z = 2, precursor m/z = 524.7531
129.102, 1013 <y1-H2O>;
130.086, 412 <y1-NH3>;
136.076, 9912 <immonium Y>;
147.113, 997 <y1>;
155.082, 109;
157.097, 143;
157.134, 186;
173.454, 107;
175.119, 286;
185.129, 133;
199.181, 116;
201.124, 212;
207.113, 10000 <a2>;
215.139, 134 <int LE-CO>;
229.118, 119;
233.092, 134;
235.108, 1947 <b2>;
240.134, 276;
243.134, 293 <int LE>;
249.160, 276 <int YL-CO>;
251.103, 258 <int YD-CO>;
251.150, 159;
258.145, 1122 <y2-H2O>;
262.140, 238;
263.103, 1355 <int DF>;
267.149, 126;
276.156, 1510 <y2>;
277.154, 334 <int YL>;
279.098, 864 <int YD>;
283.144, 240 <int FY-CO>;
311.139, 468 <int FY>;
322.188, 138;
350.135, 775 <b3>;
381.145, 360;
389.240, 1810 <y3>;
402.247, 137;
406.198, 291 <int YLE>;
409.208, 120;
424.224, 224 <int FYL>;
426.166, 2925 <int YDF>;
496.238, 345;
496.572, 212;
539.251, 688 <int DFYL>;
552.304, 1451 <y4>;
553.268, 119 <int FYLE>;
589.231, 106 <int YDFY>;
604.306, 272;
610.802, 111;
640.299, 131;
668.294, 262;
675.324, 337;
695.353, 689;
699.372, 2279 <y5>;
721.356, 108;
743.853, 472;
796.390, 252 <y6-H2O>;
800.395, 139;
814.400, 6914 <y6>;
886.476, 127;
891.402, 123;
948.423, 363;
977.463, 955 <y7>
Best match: AYDFYLEK
Match confidence: near certain, 99%
PTMs: none | Calculated mass: 1047.4913 Da | Intensity explained: 88% | Bonds covered: 7 of 7 | Source protein: Rhodanese domain-containing protein (SMUL_0902, A0AA86AL17) | Protein positions: 111-118 | Organism: Sulfurospirillum multivorans

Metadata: Species listed for the study: Sulfurospirillum multivorans and Sulfurospirillum cavolei NBRC 109482. Conditions of this sample: material: cells; extract: crude extract, short SDS gel cleanup. Digest: trypsin. The fragmentation method was HCD, and the measurements were made on Orbitrap Fusion.